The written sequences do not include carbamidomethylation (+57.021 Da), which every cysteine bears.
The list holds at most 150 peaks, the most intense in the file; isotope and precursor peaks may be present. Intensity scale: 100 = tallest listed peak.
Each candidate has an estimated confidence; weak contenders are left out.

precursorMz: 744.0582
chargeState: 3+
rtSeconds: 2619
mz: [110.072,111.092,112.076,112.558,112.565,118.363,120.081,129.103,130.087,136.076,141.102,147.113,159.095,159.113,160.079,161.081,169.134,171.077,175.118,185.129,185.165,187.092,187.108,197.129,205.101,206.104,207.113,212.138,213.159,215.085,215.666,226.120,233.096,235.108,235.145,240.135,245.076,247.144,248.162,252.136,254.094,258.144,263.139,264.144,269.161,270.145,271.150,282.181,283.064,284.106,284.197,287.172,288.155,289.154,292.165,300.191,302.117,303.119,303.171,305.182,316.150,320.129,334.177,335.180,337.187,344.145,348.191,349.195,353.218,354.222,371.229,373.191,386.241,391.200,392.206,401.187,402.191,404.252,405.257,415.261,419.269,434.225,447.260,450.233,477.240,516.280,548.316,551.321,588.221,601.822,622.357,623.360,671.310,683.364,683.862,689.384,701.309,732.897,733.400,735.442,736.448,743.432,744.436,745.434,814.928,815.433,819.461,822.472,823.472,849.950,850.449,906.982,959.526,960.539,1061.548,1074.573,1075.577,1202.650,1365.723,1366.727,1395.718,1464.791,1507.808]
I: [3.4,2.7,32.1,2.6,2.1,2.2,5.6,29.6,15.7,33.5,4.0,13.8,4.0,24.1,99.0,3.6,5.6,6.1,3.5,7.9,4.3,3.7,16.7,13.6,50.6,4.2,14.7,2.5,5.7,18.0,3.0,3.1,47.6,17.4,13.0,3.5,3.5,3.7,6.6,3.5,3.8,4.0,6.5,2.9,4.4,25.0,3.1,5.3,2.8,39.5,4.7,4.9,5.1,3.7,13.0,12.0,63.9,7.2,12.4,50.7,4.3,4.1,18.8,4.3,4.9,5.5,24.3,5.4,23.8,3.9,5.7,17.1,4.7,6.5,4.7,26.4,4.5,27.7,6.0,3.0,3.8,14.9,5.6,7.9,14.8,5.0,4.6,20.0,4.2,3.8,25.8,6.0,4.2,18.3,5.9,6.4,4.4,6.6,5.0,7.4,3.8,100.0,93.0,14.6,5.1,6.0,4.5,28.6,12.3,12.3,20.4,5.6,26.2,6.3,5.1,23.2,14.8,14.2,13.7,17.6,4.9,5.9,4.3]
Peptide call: MTSVIAYVYKN[Deamidated]HSLAFVGTK (confidence 0.99)
Mods: deamidation on N11 | Molecular formula: C103H160N24O29S | Order not fixed by the main ion series: M1-T2, V4-I5, A6-Y7
Assignments: b3-H2O 302.117 | y3 305.182 | a2 205.101 | b2 233.096 | Y immonium 136.076 | y1-H2O 129.103 | y8 822.472 | y4 404.252 | b4-H2O 401.187 | y9 959.526 | y6 622.357 | internal-IAY 348.191 | internal-SV-CO 159.113 | y10 1074.573 | y15++ 13C 850.449 | y5 551.321 | internal-AYV 334.177 | y12++ 683.364 | b2-H2O 215.085 | y12 13C 1366.727 | internal-AY 235.108 | internal-SV 187.108 | y1-NH3 130.087 | y10 13C 1075.577 | internal-AY-CO 207.113 | y11 1202.650 | y1 147.113 | y12 1365.723 | internal-YK 292.165 | internal-YV-CO 235.145 | y6-NH3++ 303.171 | y15++ 849.950 | y8 13C 823.472 | internal-SVI 300.191 | internal-IA 185.129 | y7 735.442 | b3-H2O 13C 303.119 | y2 248.162 | y13++ 732.897 | internal-YV 263.139 | y6 13C 623.360 | y4 13C 405.257 | y13 1464.791 | y12++ 13C 683.862 | internal-SVIA 371.229 | internal-VI 213.159 | internal-VIAY 447.260 | F immonium 120.081 | internal-IAY 13C 349.195 | internal-SVI-H2O 282.181 | y3-NH3 288.155 | y13++ 13C 733.400 | y3-H2O 287.172 | y4-H2O 386.241 | internal-VIA 284.197 | b4-H2O 13C 402.191 | internal-AYV 13C 335.180 | internal-VI-CO 185.165 | a2 13C 206.104 | b3 320.129 | internal-VGT 258.144 | y7 13C 736.448 | internal-FV 247.144 | internal-VGT-H2O 240.135 | H immonium 110.072 | internal-YV 13C 264.144

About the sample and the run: This one is from Homo sapiens. Protease: trypsin. Precursor fragmentation: HCD.